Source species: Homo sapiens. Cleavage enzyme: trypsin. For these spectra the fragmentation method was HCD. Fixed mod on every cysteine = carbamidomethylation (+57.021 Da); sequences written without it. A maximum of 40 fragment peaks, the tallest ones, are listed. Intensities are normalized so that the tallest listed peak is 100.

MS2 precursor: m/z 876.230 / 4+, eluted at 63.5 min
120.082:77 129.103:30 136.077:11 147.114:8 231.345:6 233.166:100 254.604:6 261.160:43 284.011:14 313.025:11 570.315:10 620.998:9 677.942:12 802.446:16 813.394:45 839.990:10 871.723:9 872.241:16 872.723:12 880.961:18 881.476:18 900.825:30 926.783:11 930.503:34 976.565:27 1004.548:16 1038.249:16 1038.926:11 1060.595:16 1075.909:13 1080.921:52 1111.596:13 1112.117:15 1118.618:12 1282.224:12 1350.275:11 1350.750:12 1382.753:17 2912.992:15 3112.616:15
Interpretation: FLEGELIHDLLTIFVSAKLASYVKFYQNN[Deamidated]K (0.80)
Observed mass: 3500.891 Da
Interpreted peaks: a2 233.17 | F immonium 120.08 | b28 3+ 1080.92 | b2 261.16 | y1-H2O 129.10 | y23 3+ 900.83 | y15 2+ 881.48 | y27 3+ 1038.25 | b7 802.45 | y17 2+ 1004.55 | y27 3112.62 | y19 2+ 1111.60 | y23 2+ 1350.75 | y22 2+ 1282.22 | Y immonium 136.08 | parent-H2O 4+ 871.72 | y16 3+ 621.00 | y1 147.11